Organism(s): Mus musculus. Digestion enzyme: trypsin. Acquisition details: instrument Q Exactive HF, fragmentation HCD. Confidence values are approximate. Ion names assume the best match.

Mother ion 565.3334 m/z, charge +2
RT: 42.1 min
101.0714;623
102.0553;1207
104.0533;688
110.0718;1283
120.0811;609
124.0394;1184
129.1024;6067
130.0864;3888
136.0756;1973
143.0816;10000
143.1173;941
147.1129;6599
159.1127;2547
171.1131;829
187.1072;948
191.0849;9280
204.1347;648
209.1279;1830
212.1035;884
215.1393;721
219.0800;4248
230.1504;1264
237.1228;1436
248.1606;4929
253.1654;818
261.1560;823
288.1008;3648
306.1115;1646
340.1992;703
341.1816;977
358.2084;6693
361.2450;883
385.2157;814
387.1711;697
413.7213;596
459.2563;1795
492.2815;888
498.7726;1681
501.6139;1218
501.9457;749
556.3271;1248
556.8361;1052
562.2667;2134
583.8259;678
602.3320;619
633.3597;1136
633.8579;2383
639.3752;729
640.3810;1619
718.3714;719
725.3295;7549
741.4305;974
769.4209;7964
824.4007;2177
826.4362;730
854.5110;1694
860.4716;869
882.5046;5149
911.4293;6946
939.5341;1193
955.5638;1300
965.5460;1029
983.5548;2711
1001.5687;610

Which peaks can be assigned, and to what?
y1 +K (147.11) | y2 +T (248.16) | y3 +I (361.25) | y7 (860.47) | b5 (640.38) | b6 +E (769.42) | b6^2 (385.22) | b7 +I (882.50) | b8 +T (983.55) | b8^2 (492.28) | y1-H2O (129.10) | y1-NH3 (130.09) | y2-H2O (230.15) | b2-NH3 (253.17) | b8-H2O (965.55) | a6 (741.43) | a7 (854.51) | a8 (955.56) | p-H2O^2 (556.33) | immonium Q (101.07) | immonium E (102.06)

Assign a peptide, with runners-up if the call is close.
LRLQEEITK (prob. 99%)

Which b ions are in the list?
b5, b6, b7 and b8.

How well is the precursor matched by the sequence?
theoretical_mz=565.3324; error=+1.7 ppm.